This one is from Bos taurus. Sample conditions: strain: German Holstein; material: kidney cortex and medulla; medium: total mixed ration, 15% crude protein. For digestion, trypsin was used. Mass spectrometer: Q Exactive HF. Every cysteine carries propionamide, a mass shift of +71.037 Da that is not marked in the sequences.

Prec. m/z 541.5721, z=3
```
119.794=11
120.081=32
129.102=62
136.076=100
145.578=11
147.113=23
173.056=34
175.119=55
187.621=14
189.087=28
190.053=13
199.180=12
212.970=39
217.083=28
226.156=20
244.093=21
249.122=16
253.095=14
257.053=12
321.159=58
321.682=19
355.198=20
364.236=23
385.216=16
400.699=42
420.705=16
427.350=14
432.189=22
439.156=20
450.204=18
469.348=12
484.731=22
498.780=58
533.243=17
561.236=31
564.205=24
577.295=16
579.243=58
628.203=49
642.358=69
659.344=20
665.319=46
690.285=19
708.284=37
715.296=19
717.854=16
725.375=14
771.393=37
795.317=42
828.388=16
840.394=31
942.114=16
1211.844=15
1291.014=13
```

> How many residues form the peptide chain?
13 residues long.

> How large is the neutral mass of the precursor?
Subtract 1.00728 from the m/z and multiply the result by 3: 1621.694 Da.

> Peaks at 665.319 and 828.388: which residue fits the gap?
Gap 163.069: tyrosine (Y), residue mass 163.063.

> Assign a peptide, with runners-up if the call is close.
- IIHEDGYSEEECK | confident

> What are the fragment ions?
- 129.10: y1-H2O
- 136.08: Imm-Y
- 147.11: y1
- 199.18: a2
- 321.16: y2
- 364.24: b3
- 432.19: y3-H2O
- 439.16: int(HEDG)
- 450.20: y3
- 561.24: y4-H2O
- 579.24: y4
- 665.32: b6
- 690.29: y5-H2O
- 708.28: y5
- 795.32: y6
- 828.39: b7

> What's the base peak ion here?
The peak at m/z 136.076 is the ion Imm-Y, which here means the immonium ion of tyrosine.